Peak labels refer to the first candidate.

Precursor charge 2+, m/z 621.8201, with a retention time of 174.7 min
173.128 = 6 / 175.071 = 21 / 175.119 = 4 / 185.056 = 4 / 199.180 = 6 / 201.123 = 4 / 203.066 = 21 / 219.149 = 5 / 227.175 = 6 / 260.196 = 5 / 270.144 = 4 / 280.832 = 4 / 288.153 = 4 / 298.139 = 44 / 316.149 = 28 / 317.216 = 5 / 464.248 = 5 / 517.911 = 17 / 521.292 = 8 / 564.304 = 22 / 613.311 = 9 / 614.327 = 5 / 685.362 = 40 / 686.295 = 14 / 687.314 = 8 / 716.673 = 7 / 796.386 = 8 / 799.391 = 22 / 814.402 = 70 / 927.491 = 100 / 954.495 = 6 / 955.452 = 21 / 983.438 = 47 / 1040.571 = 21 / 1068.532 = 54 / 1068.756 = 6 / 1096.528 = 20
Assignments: none made
Candidates, best first: none found

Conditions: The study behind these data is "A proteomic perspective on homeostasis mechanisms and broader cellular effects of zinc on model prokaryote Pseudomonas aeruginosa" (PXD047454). Origin (species): Pseudomonas aeruginosa PAO1. Experimental condition: material: cells; medium: M9 minimal medium; time: 16 h (mid-log phase). Proteolysis was carried out with trypsin. Measured on Q Exactive.